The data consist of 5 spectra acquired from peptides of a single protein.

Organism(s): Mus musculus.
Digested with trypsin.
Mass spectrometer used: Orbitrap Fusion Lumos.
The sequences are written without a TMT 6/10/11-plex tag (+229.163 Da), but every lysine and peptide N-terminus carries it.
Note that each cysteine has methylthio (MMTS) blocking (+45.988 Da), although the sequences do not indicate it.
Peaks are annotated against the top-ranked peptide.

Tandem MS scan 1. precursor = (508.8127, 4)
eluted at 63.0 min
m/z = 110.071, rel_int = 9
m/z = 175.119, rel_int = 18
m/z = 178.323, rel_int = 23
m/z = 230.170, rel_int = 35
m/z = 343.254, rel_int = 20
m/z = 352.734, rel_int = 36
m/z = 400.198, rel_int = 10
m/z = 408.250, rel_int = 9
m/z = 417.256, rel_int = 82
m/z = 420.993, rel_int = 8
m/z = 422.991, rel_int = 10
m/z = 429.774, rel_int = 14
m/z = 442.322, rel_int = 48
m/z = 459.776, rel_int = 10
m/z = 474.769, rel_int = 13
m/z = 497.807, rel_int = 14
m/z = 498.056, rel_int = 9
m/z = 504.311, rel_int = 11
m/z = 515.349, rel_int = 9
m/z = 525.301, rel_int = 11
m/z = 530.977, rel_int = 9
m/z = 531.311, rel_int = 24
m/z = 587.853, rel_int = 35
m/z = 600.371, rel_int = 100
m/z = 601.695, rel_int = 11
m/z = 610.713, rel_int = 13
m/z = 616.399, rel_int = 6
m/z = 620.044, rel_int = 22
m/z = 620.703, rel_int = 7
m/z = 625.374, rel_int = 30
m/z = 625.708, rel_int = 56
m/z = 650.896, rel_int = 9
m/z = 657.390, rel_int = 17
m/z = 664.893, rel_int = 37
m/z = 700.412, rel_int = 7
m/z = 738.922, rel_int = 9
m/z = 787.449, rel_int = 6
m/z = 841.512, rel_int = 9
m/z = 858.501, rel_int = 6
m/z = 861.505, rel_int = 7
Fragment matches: y1 = 175.119, intact tag = 230.170, b1 = 343.254, y4 2+ = 352.734, y5-H2O 2+ = 408.250, y5 2+ = 417.256, b5 2+ = 429.774, b2 = 442.322, y6 2+ = 474.769, parent-H2O 4+ = 504.311, y2-NH3 = 515.349, y11 3+ = 530.977, y7 2+ = 531.311, y8 2+ = 587.853, b8 2+ = 600.371, y3-NH3 = 616.399, b12 3+ = 620.044, y9-NH3 2+ = 657.390, b9 2+ = 664.893, b10 2+ = 700.412, y10-NH3 2+ = 738.922, y11-NH3 2+ = 787.449, b5-NH3 = 841.512
First choice: LVPYRLLDEATKR, probability 99%

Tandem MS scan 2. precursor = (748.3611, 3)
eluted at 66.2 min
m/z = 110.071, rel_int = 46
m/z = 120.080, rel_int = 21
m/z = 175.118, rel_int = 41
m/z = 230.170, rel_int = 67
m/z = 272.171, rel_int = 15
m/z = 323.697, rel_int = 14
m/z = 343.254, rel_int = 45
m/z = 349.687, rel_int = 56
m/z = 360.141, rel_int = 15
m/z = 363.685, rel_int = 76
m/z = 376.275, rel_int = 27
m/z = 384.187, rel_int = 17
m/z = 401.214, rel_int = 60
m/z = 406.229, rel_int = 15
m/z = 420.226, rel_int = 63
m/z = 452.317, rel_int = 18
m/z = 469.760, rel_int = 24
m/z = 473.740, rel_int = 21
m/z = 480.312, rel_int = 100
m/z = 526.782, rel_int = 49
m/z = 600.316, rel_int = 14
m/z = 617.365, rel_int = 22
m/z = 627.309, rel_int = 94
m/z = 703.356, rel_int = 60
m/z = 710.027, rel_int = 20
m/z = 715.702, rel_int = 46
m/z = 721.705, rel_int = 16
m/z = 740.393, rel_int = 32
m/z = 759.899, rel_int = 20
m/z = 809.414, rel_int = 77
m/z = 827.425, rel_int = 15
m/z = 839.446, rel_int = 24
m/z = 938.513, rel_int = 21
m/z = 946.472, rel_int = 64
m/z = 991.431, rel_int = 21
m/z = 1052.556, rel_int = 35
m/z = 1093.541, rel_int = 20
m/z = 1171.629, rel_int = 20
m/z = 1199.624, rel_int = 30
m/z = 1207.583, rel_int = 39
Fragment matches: imm. H = 110.071, imm. F = 120.080, y1 = 175.118, intact tag = 230.170, b1 = 343.254, int. PCL = 360.141, b4 2+ = 363.685, y3-NH3 = 384.187, y3 = 401.214, b5 2+ = 420.226, a2 = 452.317, b6 2+ = 469.760, y8-H3PO4 2+ = 473.740, b2 = 480.312, b7 2+ = 526.782, b8 2+ = 600.316, y5 = 627.309, b10-H3PO4 2+ = 703.356, parent-H3PO4 3+ = 715.702, y6 = 740.393, b11-H3PO4 2+ = 759.899, y7-H3PO4 = 809.414, b5 = 839.446, b6 = 938.513, y8-H3PO4 = 946.472, b7 = 1052.556, y9-H3PO4 = 1093.541, a8 = 1171.629, b8 = 1199.624, y10-H3PO4 = 1207.583
First choice: LHPCLVNFHS(ph)LPEPER, probability 99%

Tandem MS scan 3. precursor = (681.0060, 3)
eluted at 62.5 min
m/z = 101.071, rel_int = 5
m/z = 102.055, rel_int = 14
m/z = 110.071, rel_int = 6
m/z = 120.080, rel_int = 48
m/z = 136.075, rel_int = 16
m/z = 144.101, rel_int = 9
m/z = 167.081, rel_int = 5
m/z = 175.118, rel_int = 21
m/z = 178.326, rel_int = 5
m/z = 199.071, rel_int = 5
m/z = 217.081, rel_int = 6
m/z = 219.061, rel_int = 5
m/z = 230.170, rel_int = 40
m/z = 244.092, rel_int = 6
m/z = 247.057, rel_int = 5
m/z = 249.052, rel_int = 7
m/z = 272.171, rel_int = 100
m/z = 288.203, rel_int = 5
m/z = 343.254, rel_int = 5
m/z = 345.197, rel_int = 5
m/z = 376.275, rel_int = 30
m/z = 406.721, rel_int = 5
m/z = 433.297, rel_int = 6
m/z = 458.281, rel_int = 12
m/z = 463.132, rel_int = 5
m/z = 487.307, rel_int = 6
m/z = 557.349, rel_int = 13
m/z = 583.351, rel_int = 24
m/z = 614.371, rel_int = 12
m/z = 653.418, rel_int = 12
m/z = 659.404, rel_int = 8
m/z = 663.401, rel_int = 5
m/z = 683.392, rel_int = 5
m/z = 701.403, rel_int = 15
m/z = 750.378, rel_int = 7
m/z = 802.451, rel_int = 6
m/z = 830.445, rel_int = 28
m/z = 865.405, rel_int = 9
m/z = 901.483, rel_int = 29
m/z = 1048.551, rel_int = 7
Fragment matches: imm. Q = 101.071, imm. E = 102.055, imm. F = 120.080, imm. Y = 136.075, y1 = 175.118, int. SE-H2O = 199.071, int. SE = 217.081, intact tag = 230.170, int. QD = 244.092, y2 = 272.171, b1 = 345.197, b2 = 458.281, b3 = 557.349, b4 = 614.371, b5-H2O = 683.392, b5 = 701.403, y6 = 750.378, a6 = 802.451, b6 = 830.445, y7 = 865.405, b7 = 901.483, b8 = 1048.551
First choice: DIVGSEAFQDYVTDPR, probability 99%

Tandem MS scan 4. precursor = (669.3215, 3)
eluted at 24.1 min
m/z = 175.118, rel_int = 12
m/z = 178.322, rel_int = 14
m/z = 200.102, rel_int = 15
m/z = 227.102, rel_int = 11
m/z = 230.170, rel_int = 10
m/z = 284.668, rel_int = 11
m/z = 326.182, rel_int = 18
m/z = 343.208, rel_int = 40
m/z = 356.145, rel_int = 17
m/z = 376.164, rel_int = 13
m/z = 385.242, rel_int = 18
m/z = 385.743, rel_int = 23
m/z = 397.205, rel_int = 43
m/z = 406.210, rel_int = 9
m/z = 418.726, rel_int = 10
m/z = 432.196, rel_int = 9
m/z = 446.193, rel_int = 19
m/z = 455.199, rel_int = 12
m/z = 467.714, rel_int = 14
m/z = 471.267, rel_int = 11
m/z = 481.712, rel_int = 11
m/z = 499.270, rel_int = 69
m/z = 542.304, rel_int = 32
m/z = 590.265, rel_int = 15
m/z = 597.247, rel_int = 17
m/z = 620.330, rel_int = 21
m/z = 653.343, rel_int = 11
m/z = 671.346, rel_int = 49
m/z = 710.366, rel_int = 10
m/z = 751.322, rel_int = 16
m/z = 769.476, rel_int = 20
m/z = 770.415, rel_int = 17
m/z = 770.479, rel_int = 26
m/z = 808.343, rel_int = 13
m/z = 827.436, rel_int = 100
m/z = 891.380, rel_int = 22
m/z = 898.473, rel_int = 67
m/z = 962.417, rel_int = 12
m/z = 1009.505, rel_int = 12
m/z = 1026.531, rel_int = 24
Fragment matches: y1 = 175.118, int. AQ = 200.102, intact tag = 230.170, y3-NH3 = 326.182, y3 = 343.208, y4 = 471.267, b3-H3PO4 = 499.270, y5 = 542.304, b3 = 597.247, b5-H3PO4 = 653.343, y6 = 671.346, b6-H3PO4 = 710.366, b5 = 751.322, y7 = 770.415, b6 = 808.343, y8 = 827.436, b7-H2O = 891.380, y9 = 898.473, b8-H2O = 962.417, y10-NH3 = 1009.505, y10 = 1026.531
First choice: EGT(ph)PGGTAQAGVEAQPAR, probability 99%

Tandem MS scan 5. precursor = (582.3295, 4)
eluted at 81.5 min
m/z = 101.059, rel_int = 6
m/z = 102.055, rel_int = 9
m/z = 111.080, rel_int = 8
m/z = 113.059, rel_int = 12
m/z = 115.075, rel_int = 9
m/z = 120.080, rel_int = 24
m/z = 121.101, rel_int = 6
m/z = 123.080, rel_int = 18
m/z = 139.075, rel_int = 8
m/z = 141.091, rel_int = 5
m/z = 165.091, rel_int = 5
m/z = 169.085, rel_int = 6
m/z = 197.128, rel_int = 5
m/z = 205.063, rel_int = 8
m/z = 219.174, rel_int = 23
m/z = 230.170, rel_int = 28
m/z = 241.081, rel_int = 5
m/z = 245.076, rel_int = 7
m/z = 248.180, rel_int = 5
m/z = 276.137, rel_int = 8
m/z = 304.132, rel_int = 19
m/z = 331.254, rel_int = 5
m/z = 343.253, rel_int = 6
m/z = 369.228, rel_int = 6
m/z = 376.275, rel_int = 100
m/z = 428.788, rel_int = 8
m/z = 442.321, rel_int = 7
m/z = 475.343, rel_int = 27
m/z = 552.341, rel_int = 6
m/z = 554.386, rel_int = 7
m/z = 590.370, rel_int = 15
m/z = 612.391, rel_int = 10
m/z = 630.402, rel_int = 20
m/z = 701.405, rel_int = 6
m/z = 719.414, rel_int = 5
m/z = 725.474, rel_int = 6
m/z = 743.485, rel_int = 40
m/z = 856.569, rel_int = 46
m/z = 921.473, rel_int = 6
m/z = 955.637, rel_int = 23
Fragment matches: imm. E = 102.055, imm. F = 120.080, int. M(ox)G = 205.063, intact tag = 230.170, int. DE = 245.076, int. VM(ox)G = 304.132, b1 = 343.253, y1 = 376.275, b2 = 442.321, y2 = 475.343, y3 = 590.370, b4-H2O = 612.391, b4 = 630.402, y4-H2O = 701.405, y4 = 719.414, b5-H2O = 725.474, b5 = 743.485, b6 = 856.569, y6 = 921.473, b7 = 955.637
First choice: LVSTLLVM(ox)GVFSDEDVK, probability 99%

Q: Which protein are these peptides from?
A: Ryanodine receptor 1 (Ryr1, E9PZQ0).